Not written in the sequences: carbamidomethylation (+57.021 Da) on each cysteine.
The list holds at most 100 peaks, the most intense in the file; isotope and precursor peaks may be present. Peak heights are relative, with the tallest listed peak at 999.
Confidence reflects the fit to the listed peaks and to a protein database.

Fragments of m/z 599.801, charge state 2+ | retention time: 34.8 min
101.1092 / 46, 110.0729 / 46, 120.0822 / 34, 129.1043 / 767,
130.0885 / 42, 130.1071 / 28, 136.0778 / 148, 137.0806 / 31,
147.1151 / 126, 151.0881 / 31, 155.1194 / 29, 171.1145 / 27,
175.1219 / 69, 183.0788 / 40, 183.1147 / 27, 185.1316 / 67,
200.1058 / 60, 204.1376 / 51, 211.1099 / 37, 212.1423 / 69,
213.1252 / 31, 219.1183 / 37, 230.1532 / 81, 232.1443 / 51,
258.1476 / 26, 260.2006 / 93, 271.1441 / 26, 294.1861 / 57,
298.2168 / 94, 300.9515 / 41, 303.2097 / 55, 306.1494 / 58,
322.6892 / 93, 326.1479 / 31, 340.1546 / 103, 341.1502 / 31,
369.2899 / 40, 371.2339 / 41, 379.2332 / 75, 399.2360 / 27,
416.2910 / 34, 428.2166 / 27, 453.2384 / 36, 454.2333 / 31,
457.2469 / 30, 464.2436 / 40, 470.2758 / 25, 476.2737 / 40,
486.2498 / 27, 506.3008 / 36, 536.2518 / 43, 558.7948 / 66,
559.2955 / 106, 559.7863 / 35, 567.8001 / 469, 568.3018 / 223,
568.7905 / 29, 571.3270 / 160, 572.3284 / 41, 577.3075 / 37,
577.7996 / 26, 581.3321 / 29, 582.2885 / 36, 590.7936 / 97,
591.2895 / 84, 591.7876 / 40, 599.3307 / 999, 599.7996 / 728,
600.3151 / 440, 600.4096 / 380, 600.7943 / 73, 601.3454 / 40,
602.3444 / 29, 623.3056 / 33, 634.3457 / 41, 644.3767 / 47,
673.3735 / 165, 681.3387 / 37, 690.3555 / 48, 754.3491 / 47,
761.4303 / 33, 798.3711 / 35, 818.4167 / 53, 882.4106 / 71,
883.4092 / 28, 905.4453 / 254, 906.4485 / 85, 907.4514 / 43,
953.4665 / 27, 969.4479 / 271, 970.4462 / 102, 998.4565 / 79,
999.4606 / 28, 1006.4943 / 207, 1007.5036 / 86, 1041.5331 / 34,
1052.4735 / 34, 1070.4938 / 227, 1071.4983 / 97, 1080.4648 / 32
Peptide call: KTSGAMM(ox)MLGR - 85% / KTSGAMMM(ox)LGR - 10%
Calculated mass: 1197.5668 Da | Backbone bonds with an ion: 8 of 10 | Protein: Phosphate acetyltransferase (pta, A0A1D2L2U4) | Measured neutral mass: 1197.587 Da
What each peak is for the first candidate:
101.11 → a1
175.12 → y1
212.14 → b2-H2O
213.13 → b2-NH3
230.15 → b2
232.14 → y2
428.22 → b5-NH3
476.27 → y4
567.80 → p-CH4SO++
568.30 → p-CH4SO++ M+1
590.79 → p-H2O++
599.80 → p++
623.31 → y5
690.36 → y6-CH4SO
754.35 → y6
818.42 → y8-CH4SO
882.41 → y8
883.41 → y8 M+1
905.45 → y9-CH4SO
906.45 → y9-CH4SO M+1
907.45 → y9-CH4SO M+2
969.45 → y9
970.45 → y9 M+1
1006.49 → y10-CH4SO
1007.50 → y10-CH4SO M+1
1052.47 → y10-H2O
1070.49 → y10
1071.50 → y10 M+1

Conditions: Experimental condition: material: bacterial cells; medium: meat simulation medium; time: exponential growth phase. The digestion used trypsin. Tandem mass spectra were obtained on Q Exactive HF-X by means of HCD fragmentation.